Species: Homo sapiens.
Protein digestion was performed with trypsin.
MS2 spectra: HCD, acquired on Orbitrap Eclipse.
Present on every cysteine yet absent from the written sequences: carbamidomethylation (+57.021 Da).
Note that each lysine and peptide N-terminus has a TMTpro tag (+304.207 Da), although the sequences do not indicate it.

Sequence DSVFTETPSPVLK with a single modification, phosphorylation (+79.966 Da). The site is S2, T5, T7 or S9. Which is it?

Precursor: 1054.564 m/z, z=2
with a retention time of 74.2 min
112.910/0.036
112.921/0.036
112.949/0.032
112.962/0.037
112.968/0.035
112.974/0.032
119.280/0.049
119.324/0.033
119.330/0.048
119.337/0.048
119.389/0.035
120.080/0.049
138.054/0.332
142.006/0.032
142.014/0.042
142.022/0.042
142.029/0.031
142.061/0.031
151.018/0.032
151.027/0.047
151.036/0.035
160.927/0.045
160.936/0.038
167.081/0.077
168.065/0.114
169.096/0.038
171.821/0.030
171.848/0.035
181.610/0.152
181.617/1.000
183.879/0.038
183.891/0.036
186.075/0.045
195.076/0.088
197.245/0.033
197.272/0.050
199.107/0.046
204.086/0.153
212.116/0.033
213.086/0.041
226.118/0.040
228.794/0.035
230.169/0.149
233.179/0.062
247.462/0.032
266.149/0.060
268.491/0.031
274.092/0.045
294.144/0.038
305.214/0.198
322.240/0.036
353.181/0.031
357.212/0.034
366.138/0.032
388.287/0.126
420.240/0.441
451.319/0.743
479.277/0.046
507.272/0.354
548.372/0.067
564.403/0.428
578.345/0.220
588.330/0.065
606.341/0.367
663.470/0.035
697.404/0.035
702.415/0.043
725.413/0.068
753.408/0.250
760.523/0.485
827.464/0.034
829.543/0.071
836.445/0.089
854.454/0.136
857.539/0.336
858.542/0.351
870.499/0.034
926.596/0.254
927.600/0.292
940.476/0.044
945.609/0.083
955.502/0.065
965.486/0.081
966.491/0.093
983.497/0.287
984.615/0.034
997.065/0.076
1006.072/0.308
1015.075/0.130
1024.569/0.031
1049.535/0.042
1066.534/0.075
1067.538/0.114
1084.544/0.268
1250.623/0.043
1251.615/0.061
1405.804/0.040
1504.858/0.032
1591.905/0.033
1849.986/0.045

The modification lies on S9, hence DSVFTETPS[Phospho]PVLK. The modification must be on S9, not on T7, to fit y6 at 1024.569 and b7 at 1084.544. The observation of b5 at 854.454, b6 at 983.497 and b7 at 1084.544 is consistent with S9 and inconsistent with T5. With the modification on S9 there is a fit to b2 at 507.272, b3 at 606.341 and b6 at 983.497; with it on S2 there is not.

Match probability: 99%
Ion assignments:
- 451.319: y1
- 760.523: y4
- 420.240: b1
- 564.403: y2
- 606.341: b3
- 507.272: b2
- 927.600: y6-H3PO4 isotope
- 983.497: b6
- 1084.544: b7
- 926.596: y6-H3PO4
- 753.408: b4
- 578.345: a3
- 305.214: cleaved tag
- 854.454: b5
- 966.491: b6-H2O isotope
- 836.445: b5-H2O
- 965.486: b6-H2O
- 1066.534: b7-H2O
- 829.543: y5-H3PO4
- 725.413: a4
- 588.330: b3-H2O
- 955.502: a6
- 120.080: immonium F
- 479.277: a2
- 199.107: internal TP
- 1250.623: b9-H3PO4
- 663.470: y3
- 1024.569: y6